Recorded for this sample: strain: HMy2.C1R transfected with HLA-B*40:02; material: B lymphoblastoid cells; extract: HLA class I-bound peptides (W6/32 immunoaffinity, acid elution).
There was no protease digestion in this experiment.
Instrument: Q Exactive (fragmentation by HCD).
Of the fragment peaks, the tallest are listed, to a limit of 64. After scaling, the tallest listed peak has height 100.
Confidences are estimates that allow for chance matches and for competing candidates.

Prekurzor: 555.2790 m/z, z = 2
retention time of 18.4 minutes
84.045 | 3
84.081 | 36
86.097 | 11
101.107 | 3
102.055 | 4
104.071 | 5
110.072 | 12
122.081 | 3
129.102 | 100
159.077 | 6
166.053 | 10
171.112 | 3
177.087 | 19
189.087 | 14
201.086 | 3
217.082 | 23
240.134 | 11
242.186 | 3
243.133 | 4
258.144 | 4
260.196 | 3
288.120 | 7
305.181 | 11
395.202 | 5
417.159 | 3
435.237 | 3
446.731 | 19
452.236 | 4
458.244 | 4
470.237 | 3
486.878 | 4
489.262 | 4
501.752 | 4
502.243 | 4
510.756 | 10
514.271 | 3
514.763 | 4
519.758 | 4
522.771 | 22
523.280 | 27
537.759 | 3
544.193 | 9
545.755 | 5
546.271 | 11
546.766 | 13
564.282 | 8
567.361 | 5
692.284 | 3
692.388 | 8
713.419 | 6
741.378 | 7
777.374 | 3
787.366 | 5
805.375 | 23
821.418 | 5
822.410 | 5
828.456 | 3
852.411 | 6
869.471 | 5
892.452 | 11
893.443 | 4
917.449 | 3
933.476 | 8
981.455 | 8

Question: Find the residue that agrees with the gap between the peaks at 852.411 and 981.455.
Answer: The observed gap, 129.044, agrees with the residue mass of glutamate (E), 129.043.

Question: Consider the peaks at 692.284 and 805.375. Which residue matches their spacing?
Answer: The two peaks differ by 113.091; this matches leucine or isoleucine (L/I), residue mass 113.084.

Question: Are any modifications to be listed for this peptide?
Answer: Yes, modified as follows: oxidation on M5.

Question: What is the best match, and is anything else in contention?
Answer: KEGEM[Oxidation]TLKSA 99%

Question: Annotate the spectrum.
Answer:
| m/z | ion |
|---|---|
| 177.087 | y2 |
| 305.181 | y3 |
| 852.411 | y8 |
| 981.455 | y9 |
| 258.144 | b2 |
| 692.284 | b6 |
| 805.375 | b7 |
| 933.476 | b8 |
| 510.756 | b9^2 |
| 159.077 | y2-H2O |
| 777.374 | y7-H2O |
| 240.134 | b2-H2O |
| 741.378 | b7-CH4SO |
| 787.366 | b7-H2O |
| 869.471 | b8-CH4SO |
| 501.752 | b9-H2O^2 |
| 502.243 | b9-NH3^2 |
| 101.107 | a1 |
| 523.280 | prec-CH4SO^2 |
| 546.271 | prec-H2O^2 |
| 546.766 | prec-NH3^2 |
| 84.045 | immonium E-H2O |
| 84.081 | immonium K-NH3 |
| 86.097 | immonium L/I |
| 102.055 | immonium E |